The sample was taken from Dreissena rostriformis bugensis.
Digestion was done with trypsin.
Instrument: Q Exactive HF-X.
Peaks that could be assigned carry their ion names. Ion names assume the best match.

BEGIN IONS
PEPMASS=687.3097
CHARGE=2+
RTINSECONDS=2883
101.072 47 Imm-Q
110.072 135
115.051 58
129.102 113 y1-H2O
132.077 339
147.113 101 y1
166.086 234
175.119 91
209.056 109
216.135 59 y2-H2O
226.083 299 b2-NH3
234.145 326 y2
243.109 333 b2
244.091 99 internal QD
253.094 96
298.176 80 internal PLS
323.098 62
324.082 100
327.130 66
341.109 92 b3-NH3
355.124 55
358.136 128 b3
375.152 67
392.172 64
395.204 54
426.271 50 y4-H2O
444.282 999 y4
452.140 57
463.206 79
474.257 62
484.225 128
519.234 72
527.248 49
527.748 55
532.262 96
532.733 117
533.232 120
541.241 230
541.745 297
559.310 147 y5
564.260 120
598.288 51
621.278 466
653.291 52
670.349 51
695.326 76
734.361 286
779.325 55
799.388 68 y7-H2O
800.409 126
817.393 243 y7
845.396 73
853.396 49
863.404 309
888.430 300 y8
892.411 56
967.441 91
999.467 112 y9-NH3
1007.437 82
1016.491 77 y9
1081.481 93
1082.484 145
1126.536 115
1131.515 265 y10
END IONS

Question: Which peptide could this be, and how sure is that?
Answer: {"NQDQAEEDPLSK": 0.99}
Likely interfering peptide: TGVHHYTGNNIELGTAC[Carbamidomethyl]GR, 3+, precursor 686.33. Ions: 175.12: y1; 392.17: y3; 395.20: b4; 463.21: y4; 532.26: b5; 564.26: y5; 621.28: y6; 695.33: b6; 734.36: y7; 853.40: b8; 863.40: y8; 967.44: b9; 1081.48: b10